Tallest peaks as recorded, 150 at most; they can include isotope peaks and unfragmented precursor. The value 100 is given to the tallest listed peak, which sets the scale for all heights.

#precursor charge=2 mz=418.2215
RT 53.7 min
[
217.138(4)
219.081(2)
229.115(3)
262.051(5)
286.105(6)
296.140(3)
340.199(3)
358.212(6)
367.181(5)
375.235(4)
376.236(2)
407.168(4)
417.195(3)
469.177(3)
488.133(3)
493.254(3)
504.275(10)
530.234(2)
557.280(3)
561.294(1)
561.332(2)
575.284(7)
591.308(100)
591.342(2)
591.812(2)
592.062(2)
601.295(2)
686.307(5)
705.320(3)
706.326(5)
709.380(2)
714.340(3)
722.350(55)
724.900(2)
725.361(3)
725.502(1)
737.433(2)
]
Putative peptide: LMSESLR
Match probability: 0.98
PTMs: none | Molecular formula: C34H62N10O12S | Explained intensity: 69% | Cleavages seen: 4 of 6 | Neutral mass: 834.428 Da | Termini: one end was not made by the enzyme
Fragment annotation:
217.138	a(2)+
219.081	int. MS
358.212	y(3)-NH3+
375.235	y(3)+
417.195	int. SESL
504.275	y(4)+
530.234	b(5)-H2O+
591.308	y(5)+
705.320	y(6)-NH3+
722.350	y(6)+

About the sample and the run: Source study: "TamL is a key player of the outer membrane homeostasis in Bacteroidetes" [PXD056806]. The sample derives from Flavobacterium johnsoniae. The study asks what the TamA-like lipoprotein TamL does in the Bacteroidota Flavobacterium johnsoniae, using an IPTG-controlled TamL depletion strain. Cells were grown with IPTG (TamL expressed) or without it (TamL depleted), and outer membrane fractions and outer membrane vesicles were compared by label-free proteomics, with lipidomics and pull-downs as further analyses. Experimental condition: medium: CYE medium. Digest: trypsin. What were the spectra measured on? timsTOF Pro.